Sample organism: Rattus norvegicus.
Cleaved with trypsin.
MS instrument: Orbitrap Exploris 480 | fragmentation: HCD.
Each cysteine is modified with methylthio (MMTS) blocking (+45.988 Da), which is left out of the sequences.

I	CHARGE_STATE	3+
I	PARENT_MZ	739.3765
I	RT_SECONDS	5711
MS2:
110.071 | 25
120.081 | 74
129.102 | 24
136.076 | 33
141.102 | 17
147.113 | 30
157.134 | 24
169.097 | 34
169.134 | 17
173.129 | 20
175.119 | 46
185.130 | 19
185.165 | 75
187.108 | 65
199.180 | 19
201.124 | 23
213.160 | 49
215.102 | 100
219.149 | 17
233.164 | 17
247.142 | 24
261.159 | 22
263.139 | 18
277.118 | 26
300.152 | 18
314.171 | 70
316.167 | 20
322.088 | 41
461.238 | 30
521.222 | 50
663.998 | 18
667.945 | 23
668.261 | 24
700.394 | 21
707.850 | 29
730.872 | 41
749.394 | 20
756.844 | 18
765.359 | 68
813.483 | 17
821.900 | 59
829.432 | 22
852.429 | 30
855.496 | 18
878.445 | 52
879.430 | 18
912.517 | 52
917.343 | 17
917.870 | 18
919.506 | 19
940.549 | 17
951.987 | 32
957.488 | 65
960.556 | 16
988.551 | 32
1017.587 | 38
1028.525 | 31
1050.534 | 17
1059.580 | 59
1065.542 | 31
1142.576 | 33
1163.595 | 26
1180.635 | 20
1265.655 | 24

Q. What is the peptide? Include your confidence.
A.
1. DVVFLIDGSQNAGAEFQHIR (0.99)

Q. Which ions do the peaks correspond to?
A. y1 175.119 | y5 700.394 | y6 829.432 | y8 957.488 | y9 1028.525 | y10 1142.576 | y13^2 707.850 | y14^2 765.359 | y15^2 821.900 | y16^2 878.445 | y17^2 951.987 | b2 215.102 | b3 314.171 | b4 461.238 | y14-17^2 756.844 | a2 187.108 | VF-28 internal 219.149 | FL-28 internal 233.164 | VF internal 247.142 | FL internal 261.159 | EF internal 277.118 | imm(H) 110.071 | imm(F) 120.081